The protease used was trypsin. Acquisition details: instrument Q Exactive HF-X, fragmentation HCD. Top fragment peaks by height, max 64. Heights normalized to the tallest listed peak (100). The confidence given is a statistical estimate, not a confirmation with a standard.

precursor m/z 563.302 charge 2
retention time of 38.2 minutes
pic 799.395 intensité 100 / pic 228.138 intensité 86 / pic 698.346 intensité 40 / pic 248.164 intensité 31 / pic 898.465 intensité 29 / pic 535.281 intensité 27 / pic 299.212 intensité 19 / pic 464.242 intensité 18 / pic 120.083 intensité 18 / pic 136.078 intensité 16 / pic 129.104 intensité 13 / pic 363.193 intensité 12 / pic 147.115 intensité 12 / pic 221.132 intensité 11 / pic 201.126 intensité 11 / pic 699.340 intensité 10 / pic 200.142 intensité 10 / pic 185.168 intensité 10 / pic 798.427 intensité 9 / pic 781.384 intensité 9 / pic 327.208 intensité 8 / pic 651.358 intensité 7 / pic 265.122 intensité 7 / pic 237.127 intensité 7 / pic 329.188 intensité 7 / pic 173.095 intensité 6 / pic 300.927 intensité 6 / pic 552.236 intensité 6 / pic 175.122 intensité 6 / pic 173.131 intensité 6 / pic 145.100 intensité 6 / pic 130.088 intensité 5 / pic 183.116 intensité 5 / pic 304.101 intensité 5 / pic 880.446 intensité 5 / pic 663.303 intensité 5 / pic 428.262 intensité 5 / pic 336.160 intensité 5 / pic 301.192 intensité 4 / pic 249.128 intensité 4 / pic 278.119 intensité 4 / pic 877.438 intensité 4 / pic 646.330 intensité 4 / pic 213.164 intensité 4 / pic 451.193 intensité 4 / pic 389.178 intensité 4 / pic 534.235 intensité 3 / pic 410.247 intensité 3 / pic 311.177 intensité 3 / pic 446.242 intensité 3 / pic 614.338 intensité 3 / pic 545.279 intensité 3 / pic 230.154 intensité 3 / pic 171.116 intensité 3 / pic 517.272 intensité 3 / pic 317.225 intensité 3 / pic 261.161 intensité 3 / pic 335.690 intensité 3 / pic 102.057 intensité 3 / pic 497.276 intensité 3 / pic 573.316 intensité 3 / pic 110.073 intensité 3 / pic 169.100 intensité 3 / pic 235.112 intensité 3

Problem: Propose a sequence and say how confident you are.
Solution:
1. GGLVTYATDTK - 99%

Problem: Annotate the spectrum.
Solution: y1-H2O = 129.104; y1-NH3 = 130.088; Y immonium = 136.078; internal-AT-CO = 145.100; y1 = 147.115; internal-GL = 171.116; internal-AT = 173.095; internal-VT-CO = 173.131; internal-VT-H2O = 183.116; internal-LV-CO = 185.168; a3 = 200.142; internal-VT = 201.126; internal-LV = 213.164; b3 = 228.138; y2-H2O = 230.154; internal-YA = 235.112; internal-TY-CO = 237.127; y2 = 248.164; internal-TY = 265.122; a4 = 299.212; b4 = 327.208; internal-TYA = 336.160; y3 = 363.193; b5-H2O = 410.247; y4 = 464.242; y9-H2O²⁺ = 497.276; y5-H2O = 517.272; y5 = 535.281; b6-H2O = 573.316; y6 = 698.346; y7-H2O = 781.384; y7 = 799.395; y8 = 898.465

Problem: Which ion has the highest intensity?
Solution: Assignment for m/z 799.395: y7, i.e. the last 7 residues (TYATDTK), charge 1+.

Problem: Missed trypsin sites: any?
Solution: None.

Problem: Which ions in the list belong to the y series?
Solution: y1, y2, y3, y4, y5, y6, y7 and y8.